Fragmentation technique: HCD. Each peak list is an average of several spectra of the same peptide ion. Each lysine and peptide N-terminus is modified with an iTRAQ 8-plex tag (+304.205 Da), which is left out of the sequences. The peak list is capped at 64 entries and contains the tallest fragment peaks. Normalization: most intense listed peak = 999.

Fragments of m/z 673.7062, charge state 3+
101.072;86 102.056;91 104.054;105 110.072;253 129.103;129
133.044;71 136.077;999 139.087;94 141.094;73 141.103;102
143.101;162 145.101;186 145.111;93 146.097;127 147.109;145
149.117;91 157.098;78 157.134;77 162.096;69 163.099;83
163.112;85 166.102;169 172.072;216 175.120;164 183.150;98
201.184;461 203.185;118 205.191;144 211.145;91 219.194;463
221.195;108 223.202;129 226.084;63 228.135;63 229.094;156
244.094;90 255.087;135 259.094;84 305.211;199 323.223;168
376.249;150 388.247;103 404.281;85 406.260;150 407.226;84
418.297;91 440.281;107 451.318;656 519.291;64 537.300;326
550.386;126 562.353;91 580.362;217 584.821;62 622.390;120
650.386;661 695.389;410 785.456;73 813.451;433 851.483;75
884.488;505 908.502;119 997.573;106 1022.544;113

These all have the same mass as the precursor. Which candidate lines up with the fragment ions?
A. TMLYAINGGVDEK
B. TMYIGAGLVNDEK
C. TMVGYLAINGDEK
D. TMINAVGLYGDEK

A, peptide TMLYAINGGVDEK. b and y ions with a match: 12 for A, 7 for B, 5 for C and 6 for D.

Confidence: 99%
Fragment annotation: {"102.056": "immonium E", "104.054": "immonium M", "129.103": "internal-GV-CO", "136.077": "immonium Y", "157.098": "internal-GV", "172.072": "internal-NG", "228.135": "internal-IN", "229.094": "internal-NGG", "305.211": "whole tag", "406.260": "b1", "451.318": "y1", "519.291": "b2-H2O", "537.300": "b2", "562.353": "y2-H2O", "580.362": "y2", "622.390": "a3", "650.386": "b3", "695.389": "y3", "785.456": "a4", "813.451": "b4", "851.483": "y5", "884.488": "b5", "908.502": "y6", "997.573": "b6", "1022.544": "y7"}